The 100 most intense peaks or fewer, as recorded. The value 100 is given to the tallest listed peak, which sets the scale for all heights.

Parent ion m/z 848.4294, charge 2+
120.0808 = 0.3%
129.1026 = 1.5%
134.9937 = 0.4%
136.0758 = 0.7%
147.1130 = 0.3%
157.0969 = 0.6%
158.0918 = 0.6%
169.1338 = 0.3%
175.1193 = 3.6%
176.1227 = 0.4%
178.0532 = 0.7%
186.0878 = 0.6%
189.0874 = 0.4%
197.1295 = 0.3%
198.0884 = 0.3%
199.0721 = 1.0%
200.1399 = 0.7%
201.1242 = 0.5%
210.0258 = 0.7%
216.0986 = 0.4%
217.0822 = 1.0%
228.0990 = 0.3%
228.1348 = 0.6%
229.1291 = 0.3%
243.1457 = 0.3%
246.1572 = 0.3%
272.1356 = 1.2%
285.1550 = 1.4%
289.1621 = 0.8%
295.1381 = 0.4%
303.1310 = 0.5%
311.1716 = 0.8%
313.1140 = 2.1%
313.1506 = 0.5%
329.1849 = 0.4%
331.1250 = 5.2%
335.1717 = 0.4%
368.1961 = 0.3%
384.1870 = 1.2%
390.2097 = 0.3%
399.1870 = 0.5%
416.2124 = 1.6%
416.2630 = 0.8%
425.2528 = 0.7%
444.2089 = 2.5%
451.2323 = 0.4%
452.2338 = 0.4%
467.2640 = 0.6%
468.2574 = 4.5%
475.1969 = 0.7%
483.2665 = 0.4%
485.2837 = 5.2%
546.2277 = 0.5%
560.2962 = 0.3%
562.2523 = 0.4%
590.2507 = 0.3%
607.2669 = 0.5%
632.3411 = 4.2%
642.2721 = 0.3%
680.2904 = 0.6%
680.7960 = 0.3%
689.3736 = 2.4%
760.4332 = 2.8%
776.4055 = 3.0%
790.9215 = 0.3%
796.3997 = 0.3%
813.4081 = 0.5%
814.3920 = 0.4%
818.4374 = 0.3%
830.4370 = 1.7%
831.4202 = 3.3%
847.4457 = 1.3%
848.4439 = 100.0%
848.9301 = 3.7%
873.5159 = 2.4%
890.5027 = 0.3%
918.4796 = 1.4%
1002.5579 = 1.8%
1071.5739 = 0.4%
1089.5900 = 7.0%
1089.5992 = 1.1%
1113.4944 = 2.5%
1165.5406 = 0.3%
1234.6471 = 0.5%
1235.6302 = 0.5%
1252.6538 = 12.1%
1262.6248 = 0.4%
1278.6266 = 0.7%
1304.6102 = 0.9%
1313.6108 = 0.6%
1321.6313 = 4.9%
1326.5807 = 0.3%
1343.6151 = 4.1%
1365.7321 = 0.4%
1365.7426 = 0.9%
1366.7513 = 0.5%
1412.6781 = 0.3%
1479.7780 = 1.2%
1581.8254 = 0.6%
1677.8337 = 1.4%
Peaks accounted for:
  136.08 imm. Y
  158.09 y1-NH3
  175.12 y1
  176.12 y1 iso1
  189.09 a2
  198.09 TN-H2O internal
  199.07 b2-H2O
  200.14 NI-CO internal
  216.10 TN internal
  217.08 b2
  228.13 NI internal
  229.13 y2-NH3
  246.16 y2
  303.13 a3
  311.17 TNI-H2O internal
  313.11 b3-H2O
  329.18 TNI internal
  331.13 b3
  416.21 a4
  416.26 y4
  444.21 b4
  590.25 b5-NH3
  607.27 b5
  632.34 y6
  760.43 y7
  790.92 y14^2
  873.52 y8
  1002.56 y9
  1071.57 y10-H2O
  1089.59 y10
  1234.65 y11-H2O
  1235.63 y11-NH3
  1252.65 y11
  1365.73 y12
  1479.78 y13
Possible sequences:
  DTNIYSELKSEGLAR (almost certain)
Precursor mass error: -1.9 ppm | Source protein: Isoleucine--tRNA ligase, cytoplasmic (ILS1, P09436) | Taxon: Saccharomyces cerevisiae | Specificity: one end was not made by the enzyme | Stretches of unproven order: S10-E11, G12-L13

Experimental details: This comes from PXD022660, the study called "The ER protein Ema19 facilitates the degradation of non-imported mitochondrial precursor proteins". Organisms in this study: Chlamydomonas reinhardtii and Saccharomyces cerevisiae. Sample details: material: cell lysate; medium: full medium with 2% glucose; extract: GFP-Trap co-immunoprecipitation, on-bead tryptic digest. Protein digestion was performed with trypsin. Acquired on Q Exactive HF. Charge deconvolution was applied to those fragments whose charge was readable.